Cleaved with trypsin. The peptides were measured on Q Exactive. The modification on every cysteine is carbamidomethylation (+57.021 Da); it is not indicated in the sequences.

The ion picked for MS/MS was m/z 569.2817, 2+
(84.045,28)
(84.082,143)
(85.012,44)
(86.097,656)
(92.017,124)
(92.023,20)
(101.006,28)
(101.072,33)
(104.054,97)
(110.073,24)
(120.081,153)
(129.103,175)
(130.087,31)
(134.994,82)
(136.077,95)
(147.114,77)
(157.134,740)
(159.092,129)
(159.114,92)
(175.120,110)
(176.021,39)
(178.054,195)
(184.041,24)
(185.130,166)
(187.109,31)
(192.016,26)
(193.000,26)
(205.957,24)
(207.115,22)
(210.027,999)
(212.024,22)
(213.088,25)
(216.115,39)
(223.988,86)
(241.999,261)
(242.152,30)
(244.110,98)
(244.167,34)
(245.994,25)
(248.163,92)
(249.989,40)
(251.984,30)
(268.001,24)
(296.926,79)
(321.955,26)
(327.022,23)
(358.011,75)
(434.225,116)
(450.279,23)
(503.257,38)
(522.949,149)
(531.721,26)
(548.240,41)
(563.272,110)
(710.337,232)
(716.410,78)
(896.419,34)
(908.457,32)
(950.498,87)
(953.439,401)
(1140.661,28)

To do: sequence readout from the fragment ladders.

Precursor m/z 569.2817, charge 2+, neutral mass 1136.549 Da.

The y ladder begins at 19.018 (water plus a proton) and is read from the C-terminus:
y1 147.114: +128.096 = K
y2 248.163: +101.049 = T
y 434.225: +186.062 = perhaps W, or A + D, or E + G (order unknown)
y 563.272: +129.047 = E
y 710.337: +147.065 = F
y 896.419: +186.082 = W
y 953.439: +57.020 = G
Gap between the last y ion and the whole peptide (MH+): 184.12 = perhaps A + L/I (order unknown)

b ladder from the N-terminus, baseline proton = 1.007:
b2 185.130: +184.123 = perhaps A + L/I (order unknown)
b3 242.152: +57.022 = G

Together the steps give [184.123 Da]GWFE[186.062 Da]TK, with each open stretch written as its mass.

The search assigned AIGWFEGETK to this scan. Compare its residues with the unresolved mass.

184.123 Da is AI, whose residues add up to 184.121.
186.062 Da is GE, whose residues add up to 186.064.
The peptide's calculated mass is 1136.550 Da.

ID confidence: almost certain, 99%
Peak identities:
- imm E-18, 84.05
- imm K-17, 84.08
- imm L/I, 86.10
- imm F, 120.08
- y1-18, 129.10
- y1-17, 130.09
- y1, 147.11
- a2, 157.13
- imm W, 159.09
- b2, 185.13
- GW-28 internal, 216.12
- b3, 242.15
- GW internal, 244.11
- y2, 248.16
- y4, 434.23
- y5, 563.27
- y6, 710.34
- y7, 896.42
- y8, 953.44